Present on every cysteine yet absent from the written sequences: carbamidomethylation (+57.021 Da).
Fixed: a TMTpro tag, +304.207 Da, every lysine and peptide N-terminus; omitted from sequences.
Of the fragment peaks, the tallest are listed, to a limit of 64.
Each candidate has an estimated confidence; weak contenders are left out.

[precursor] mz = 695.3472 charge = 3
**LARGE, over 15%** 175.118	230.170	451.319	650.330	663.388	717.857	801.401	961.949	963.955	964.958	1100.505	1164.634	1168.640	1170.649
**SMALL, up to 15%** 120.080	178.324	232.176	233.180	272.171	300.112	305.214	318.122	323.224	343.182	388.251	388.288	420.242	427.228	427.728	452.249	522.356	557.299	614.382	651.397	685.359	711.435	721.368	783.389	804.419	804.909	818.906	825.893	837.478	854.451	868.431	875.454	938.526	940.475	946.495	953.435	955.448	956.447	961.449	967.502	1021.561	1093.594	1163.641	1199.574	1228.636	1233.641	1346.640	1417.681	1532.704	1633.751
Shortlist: {"ETDAFVCRPNAALCR": 0.99}
Formula: C81[13C]7H143N25[15N]2O27S2; Explained intensity: 37%; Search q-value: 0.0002; Residues the ladder does not order: T2-D3, C7-R8, P9-A11
What each peak is:
m/z 120.08: Imm-F
m/z 175.12: y1
m/z 305.21: cleaved tag
m/z 318.12: y2-NH3
m/z 650.33: b3
m/z 717.86: y12²⁺
m/z 721.37: b4
m/z 783.39: b11²⁺
m/z 801.40: y7
m/z 818.91: b12²⁺
m/z 825.89: y14²⁺
m/z 868.43: b5
m/z 875.45: b13²⁺
m/z 940.48: y8-NH3
m/z 967.50: b6
m/z 1100.51: y9-NH3
m/z 1199.57: y10-NH3
m/z 1346.64: y11-NH3
m/z 1417.68: y12-NH3
m/z 1532.70: y13-NH3
m/z 1633.75: y14-NH3

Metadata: The sample was prepared from Homo sapiens. The study tests whether the multi-kinase inhibitor Regorafenib acts through DHODH inhibition in neuroblastoma. Proteomes of SK-N-BE(2)C cells treated with Regorafenib or DMSO were compared with DHODH shRNA knockdown and LacZ control cells, three biological replicates each. All samples were multiplexed in one TMTpro 18-plex set and fractionated. Cells lysed in SDC/SLS phase-transfer buffer, reduced, alkylated, Lys-C/trypsin digested, TMTpro 18-plex labelled, pooled, high-pH reversed-phase fractionated into 8 fractions; nano-LC C18 50 min gradient, Orbitrap Fusion Lumos DDA HCD MS2. Sample conditions: strain: SK-N-BE(2)C; material: cells; medium: DMEM with 10% fetal bovine serum; mixed conditions: Regorafenib vs DMSO vehicle, DHODH shRNA knockdown vs LacZ control; fraction: fraction 7. Digestion enzyme: trypsin. Acquisition: HCD on Orbitrap Fusion Lumos.